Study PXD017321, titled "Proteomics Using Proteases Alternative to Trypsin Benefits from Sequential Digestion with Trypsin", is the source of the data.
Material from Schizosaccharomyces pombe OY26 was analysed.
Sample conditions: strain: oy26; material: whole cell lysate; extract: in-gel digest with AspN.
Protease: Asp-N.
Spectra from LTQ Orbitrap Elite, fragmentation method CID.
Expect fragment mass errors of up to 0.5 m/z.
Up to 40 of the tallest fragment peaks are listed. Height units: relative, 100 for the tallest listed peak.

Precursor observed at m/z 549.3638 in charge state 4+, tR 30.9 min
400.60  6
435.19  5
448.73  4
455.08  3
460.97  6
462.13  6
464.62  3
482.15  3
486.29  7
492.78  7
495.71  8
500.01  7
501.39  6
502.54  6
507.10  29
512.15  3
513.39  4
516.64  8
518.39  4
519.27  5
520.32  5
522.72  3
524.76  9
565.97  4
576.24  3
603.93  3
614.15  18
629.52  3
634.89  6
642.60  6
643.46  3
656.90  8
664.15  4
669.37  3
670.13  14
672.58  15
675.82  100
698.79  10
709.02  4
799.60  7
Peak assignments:
501.39: y4
614.15: y16³⁺
629.52: y5
675.82: y18³⁺
698.79: b13²⁺
799.60: y7
Putative peptide: AVGKNKRLSKGKKGIKKRVV
Assignment confidence: strong
Lower-ranked matches: -
PTMs: none; Formula: C97H184N34O23; Calculated mass: 2193.4274 Da; Mass error: -0.6 ppm; Intensity explained: 40%; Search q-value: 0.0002; Neutral mass: 2193.426 Da